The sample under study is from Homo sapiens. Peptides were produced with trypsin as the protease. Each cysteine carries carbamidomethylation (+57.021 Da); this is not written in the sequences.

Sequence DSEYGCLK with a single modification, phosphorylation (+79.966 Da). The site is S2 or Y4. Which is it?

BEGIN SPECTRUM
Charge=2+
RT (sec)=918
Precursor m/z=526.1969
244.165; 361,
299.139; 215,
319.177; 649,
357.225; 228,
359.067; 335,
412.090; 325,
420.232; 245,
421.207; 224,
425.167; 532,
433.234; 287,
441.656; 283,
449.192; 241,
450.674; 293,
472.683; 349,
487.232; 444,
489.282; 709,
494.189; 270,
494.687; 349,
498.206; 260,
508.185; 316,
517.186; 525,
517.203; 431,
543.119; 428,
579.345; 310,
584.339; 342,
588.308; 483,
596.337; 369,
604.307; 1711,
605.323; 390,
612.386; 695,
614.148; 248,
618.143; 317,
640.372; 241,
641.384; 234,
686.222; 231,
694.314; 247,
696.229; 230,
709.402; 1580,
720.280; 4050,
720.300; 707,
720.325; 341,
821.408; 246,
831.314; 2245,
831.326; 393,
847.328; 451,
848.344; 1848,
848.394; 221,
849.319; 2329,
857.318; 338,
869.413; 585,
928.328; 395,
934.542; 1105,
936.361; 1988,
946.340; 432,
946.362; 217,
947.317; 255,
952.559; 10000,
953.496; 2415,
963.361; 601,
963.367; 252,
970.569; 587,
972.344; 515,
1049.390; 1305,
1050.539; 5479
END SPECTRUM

What is seen for y6^2+ at 425.167, y5 at 720.280 and y6 at 849.319 fits Y4 and does not fit S2. It is on Y4, making the peptide DSEY[+79.9663]GCLK.

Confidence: 95%
Peak annotations:
420.232,y3 +CLK
720.280,y5 +Y[+79.9663]G
849.319,y6 +E
425.167,y6^2+
936.361,y7 +S
831.314,y6-18
614.148,b5-18
517.186,prec-18^2+